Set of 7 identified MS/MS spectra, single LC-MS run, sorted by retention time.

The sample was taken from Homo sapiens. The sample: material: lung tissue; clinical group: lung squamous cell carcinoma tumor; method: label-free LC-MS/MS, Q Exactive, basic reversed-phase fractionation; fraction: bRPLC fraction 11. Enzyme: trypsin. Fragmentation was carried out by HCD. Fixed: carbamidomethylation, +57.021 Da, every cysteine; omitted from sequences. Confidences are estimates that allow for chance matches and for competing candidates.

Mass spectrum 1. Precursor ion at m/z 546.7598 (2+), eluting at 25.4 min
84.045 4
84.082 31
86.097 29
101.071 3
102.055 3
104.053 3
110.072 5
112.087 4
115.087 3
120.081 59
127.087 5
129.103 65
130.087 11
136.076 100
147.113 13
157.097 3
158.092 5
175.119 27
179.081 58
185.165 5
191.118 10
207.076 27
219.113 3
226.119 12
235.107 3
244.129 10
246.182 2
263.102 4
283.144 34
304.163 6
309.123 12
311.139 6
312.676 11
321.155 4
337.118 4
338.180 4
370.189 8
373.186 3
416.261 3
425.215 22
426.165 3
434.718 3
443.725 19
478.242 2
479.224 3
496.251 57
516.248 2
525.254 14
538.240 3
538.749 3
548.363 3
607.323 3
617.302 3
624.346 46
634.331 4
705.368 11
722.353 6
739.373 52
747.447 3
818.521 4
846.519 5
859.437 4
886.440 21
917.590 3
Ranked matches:
1. (carb)-YFDKASYR [99%]
Calculated mass: 1091.5036 Da
Taxon: Homo sapiens
Observed mass: 1091.505 Da
Order taken from the database: none
Peak assignments:
* 84.082 = immonium K-NH3
* 112.087 = immonium R-NH3
* 120.081 = immonium F
* 136.076 = immonium Y
* 158.092 = y(1)-NH3
* 175.119 = y(1)
* 179.081 = a(1)
* 207.076 = b(1)
* 235.107 = int. FD-CO
* 244.129 = int. DK
* 263.102 = int. FD
* 304.163 = y(5)-NH3++
* 312.676 = y(5)++
* 321.155 = y(2)-NH3
* 338.180 = y(2)
* 370.189 = y(6)++
* 425.215 = y(3)
* 434.718 = y(7)-H2O++
* 443.725 = y(7)++
* 478.242 = y(4)-H2O
* 479.224 = y(4)-NH3
* 496.251 = y(4)
* 538.240 = p-NH3++
* 607.323 = y(5)-NH3
* 624.346 = y(5)
* 722.353 = y(6)-NH3
* 739.373 = y(6)
* 886.440 = y(7)

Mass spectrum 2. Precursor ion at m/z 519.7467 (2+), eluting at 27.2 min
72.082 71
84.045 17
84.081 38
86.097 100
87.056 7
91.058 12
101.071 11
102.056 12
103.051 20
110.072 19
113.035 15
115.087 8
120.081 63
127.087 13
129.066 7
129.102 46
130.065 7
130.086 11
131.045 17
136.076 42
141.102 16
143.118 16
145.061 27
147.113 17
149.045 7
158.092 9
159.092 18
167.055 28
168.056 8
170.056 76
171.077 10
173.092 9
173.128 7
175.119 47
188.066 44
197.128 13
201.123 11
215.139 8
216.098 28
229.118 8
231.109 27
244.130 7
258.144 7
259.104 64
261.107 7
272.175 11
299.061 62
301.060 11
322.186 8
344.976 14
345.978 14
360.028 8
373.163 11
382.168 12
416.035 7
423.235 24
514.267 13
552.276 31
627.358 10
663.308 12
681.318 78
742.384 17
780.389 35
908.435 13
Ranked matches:
1. (carb)-SGAVEETFR [99%]
Calculated mass: 1037.4778 Da
Taxon: Homo sapiens
Observed mass: 1037.479 Da
Order taken from the database: none
Peak assignments:
* 72.082 = immonium V
* 84.045 = immonium E-H2O
* 101.071 = int. GA-CO
* 102.056 = immonium E
* 103.051 = a(1)
* 120.081 = immonium F
* 129.066 = int. GA
* 131.045 = b(1)
* 158.092 = y(1)-NH3
* 170.056 = b(2)-H2O
* 175.119 = y(1)
* 188.066 = b(2)
* 201.123 = int. VE-CO
* 229.118 = int. VE
* 231.109 = a(3)
* 259.104 = b(3)
* 322.186 = y(2)
* 423.235 = y(3)
* 552.276 = y(4)
* 663.308 = y(5)-H2O
* 681.318 = y(5)
* 780.389 = y(6)

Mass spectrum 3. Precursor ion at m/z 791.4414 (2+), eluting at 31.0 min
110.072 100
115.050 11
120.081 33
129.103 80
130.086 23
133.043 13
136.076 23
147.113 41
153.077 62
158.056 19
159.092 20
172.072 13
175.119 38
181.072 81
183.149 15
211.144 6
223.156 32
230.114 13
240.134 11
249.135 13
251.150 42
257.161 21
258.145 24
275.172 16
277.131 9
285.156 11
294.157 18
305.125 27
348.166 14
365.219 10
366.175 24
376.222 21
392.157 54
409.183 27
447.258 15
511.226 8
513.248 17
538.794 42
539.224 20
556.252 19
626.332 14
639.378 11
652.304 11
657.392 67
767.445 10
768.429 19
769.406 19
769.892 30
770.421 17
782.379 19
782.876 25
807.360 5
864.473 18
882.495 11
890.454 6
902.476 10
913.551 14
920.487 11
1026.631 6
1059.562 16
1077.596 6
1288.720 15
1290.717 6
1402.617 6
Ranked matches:
1. (carb)-HLDFLKQPLATQK [99%]
Calculated mass: 1580.8675 Da
Taxon: Homo sapiens
Observed mass: 1580.868 Da
Order taken from the database: K6-Q7, P8-L9
Peak assignments:
* 110.072 = immonium H
* 120.081 = immonium F
* 129.103 = y(1)-H2O
* 130.086 = y(1)-NH3
* 147.113 = y(1)
* 153.077 = a(1)
* 181.072 = b(1)
* 183.149 = int. PL-CO
* 211.144 = int. PL
* 230.114 = int. TQ
* 257.161 = y(2)-H2O
* 258.145 = y(2)-NH3
* 275.172 = y(2)
* 294.157 = b(2)
* 376.222 = y(3)
* 409.183 = b(3)
* 447.258 = y(4)
* 556.252 = b(4)
* 639.378 = y(6)-H2O
* 657.392 = y(6)
* 767.445 = y(7)-H2O
* 768.429 = y(7)-NH3
* 913.551 = y(8)
* 1026.631 = y(9)
* 1288.720 = y(11)

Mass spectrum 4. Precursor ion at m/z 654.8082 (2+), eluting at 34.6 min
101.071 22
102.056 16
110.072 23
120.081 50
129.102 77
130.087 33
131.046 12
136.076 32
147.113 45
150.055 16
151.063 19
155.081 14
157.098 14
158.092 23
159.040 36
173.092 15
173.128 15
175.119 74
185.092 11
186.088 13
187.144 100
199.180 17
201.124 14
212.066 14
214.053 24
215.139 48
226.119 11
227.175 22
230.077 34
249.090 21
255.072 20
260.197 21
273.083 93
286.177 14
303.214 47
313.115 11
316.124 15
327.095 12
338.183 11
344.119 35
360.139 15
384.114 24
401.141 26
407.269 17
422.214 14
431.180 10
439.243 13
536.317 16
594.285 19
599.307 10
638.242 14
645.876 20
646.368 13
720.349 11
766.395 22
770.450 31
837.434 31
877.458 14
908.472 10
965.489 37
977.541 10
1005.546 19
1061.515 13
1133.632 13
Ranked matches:
1. (carb)-DNAGAATEEFIK [99%]
Calculated mass: 1307.5994 Da
Taxon: Homo sapiens
Observed mass: 1307.602 Da
Order taken from the database: T7-E9
Peak assignments:
* 102.056 = immonium E
* 120.081 = immonium F
* 129.102 = y(1)-H2O
* 130.087 = y(1)-NH3
* 131.046 = a(1)
* 147.113 = y(1)
* 159.040 = b(1)
* 255.072 = b(2)-H2O
* 260.197 = y(2)
* 273.083 = b(2)
* 316.124 = a(3)
* 327.095 = b(3)-NH3
* 344.119 = b(3)
* 360.139 = int. TEE
* 384.114 = b(4)-NH3
* 401.141 = b(4)
* 407.269 = y(3)
* 431.180 = int. ATEE
* 766.395 = y(6)
* 837.434 = y(7)
* 908.472 = y(8)
* 965.489 = y(9)

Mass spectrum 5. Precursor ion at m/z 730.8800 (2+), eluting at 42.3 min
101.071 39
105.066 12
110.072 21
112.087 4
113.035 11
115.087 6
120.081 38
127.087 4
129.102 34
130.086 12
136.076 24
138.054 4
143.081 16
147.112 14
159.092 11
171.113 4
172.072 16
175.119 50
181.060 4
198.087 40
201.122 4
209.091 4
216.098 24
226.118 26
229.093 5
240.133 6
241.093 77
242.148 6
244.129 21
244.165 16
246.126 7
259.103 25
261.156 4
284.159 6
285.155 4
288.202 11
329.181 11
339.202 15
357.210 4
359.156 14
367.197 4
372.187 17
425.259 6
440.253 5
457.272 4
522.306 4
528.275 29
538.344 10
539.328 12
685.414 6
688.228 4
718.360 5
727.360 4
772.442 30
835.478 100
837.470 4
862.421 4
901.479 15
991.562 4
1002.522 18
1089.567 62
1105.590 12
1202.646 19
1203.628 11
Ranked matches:
1. (carb)-SQISTESFLHLR [99%]
Calculated mass: 1459.7419 Da
Taxon: Homo sapiens
Observed mass: 1459.745 Da
Order taken from the database: S1-Q2
Peak assignments:
* 101.071 = immonium Q
* 110.072 = immonium H
* 112.087 = immonium R-NH3
* 120.081 = immonium F
* 175.119 = y(1)
* 241.093 = b(2)-H2O
* 259.103 = b(2)
* 288.202 = y(2)
* 329.181 = int. QIS
* 372.187 = b(3)
* 425.259 = y(3)
* 538.344 = y(4)
* 685.414 = y(5)
* 772.442 = y(6)
* 901.479 = y(7)
* 1002.522 = y(8)
* 1089.567 = y(9)
* 1202.646 = y(10)

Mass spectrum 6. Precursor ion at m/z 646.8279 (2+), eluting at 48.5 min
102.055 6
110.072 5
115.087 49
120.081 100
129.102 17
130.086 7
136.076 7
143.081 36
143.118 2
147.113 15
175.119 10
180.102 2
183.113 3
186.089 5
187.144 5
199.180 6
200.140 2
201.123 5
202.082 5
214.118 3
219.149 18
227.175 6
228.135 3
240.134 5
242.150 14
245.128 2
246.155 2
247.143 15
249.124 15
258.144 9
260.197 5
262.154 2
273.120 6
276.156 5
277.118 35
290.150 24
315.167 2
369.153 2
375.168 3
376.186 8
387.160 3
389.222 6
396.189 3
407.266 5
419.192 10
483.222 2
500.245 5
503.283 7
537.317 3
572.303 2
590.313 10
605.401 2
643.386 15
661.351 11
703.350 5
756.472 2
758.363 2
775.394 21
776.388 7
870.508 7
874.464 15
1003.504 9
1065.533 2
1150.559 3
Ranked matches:
1. (carb)-VFEVNASNLEK [99%]
Calculated mass: 1291.6408 Da
Taxon: Homo sapiens
Observed mass: 1291.641 Da
Order taken from the database: N8-L9
Peak assignments:
* 102.055 = immonium E
* 115.087 = a(1)
* 120.081 = immonium F
* 129.102 = y(1)-H2O
* 130.086 = y(1)-NH3
* 143.081 = b(1)
* 147.113 = y(1)
* 186.089 = int. NA
* 200.140 = int. NL-CO
* 202.082 = int. SN
* 214.118 = int. VN
* 228.135 = int. NL
* 249.124 = int. FE-CO
* 258.144 = y(2)-H2O
* 262.154 = a(2)
* 273.120 = int. NAS
* 276.156 = y(2)
* 277.118 = int. FE
* 290.150 = b(2)
* 315.167 = int. SNL
* 376.186 = int. FEV
* 387.160 = int. NASN
* 419.192 = b(3)
* 500.245 = b(4)-H2O
* 503.283 = y(4)
* 572.303 = y(5)-H2O
* 590.313 = y(5)
* 661.351 = y(6)
* 758.363 = y(7)-NH3
* 775.394 = y(7)
* 874.464 = y(8)
* 1003.504 = y(9)

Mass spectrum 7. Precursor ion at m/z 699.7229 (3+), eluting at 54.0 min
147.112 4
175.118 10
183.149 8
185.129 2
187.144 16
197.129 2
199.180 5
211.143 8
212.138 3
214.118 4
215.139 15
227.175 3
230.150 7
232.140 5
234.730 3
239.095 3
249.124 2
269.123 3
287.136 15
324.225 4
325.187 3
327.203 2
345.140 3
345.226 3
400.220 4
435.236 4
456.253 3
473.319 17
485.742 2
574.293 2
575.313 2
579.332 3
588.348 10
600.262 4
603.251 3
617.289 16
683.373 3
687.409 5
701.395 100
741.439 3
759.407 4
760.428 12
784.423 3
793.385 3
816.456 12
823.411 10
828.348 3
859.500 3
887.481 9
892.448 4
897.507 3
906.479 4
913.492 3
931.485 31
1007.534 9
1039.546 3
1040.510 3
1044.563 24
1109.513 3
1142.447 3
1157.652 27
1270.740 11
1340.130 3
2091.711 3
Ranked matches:
1. (carb)-TKTENPLILIDEVDKIGR [99%]
Calculated mass: 2096.1477 Da
Taxon: Homo sapiens
Observed mass: 2096.147 Da
Order taken from the database: T1-N5, P6-L7
Peak assignments:
* 175.118 = y(1)
* 232.140 = y(2)
* 324.225 = int. PLI
* 325.187 = int. NPL
* 345.140 = int. TEN
* 345.226 = y(3)
* 400.220 = y(7)-NH3++
* 473.319 = y(4)
* 579.332 = y(10)++
* 588.348 = y(5)
* 600.262 = b(5)-NH3
* 617.289 = b(5)
* 687.409 = y(6)
* 816.456 = y(7)
* 931.485 = y(8)
* 1044.563 = y(9)
* 1157.652 = y(10)
* 1270.740 = y(11)